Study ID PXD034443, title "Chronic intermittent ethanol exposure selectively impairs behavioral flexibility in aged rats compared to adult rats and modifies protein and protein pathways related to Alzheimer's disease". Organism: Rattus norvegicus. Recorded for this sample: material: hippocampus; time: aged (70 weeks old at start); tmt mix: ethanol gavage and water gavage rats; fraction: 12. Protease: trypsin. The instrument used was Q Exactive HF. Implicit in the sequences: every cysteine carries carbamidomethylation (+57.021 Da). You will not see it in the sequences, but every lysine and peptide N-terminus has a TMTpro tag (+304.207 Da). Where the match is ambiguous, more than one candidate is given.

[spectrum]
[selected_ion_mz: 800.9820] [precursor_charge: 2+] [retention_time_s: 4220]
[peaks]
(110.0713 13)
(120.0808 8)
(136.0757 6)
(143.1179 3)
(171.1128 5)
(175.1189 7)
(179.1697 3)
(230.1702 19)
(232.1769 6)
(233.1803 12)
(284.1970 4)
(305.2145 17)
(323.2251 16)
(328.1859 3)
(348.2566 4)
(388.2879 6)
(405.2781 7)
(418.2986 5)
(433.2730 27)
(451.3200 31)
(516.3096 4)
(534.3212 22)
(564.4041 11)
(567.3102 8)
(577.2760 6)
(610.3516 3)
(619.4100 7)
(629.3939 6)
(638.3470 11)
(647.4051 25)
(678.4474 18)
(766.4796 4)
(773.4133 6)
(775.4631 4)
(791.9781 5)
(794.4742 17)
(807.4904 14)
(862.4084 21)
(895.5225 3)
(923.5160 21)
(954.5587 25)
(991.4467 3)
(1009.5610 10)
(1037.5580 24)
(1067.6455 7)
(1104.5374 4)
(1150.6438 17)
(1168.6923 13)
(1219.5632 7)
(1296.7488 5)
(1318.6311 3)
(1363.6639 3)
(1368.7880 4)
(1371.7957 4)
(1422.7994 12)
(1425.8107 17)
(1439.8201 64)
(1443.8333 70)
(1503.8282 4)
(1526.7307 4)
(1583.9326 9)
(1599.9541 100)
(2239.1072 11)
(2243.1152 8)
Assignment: QTIFENLK - 99%
Modified residues: only the fixed ones
Molecular formula: C61[13C]14H123N13[15N]4O20
Mass error: +0.8 ppm
Matched intensity: 40%
Bond coverage: 7 of 7
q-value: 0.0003
Protein: Histone deacetylase 3 (Hdac3, Q6P6W3)
Protein positions: 360-367
Taxon: Rattus norvegicus
Observed mass: 1599.949 Da
Residues whose order the peaks leave open: none
Fragment annotation:
mz,ion
451.3200,y1 +K
564.4041,y2 +L
678.4474,y3 +N
807.4904,y4 +E
954.5587,y5 +F
1067.6455,y6 +I
1168.6923,y7 +T
433.2730,b1 +Q
534.3212,b2 +T
647.4051,b3 +I
794.4742,b4 +F
923.5160,b5 +E
1037.5580,b6 +N
1150.6438,b7 +L
516.3096,b2-18
629.3939,b3-18
405.2781,a1
619.4100,a3
766.4796,a4
895.5225,a5
1009.5610,a6
791.9781,precursor-18^2
120.0808,F immonium
305.2145,whole tag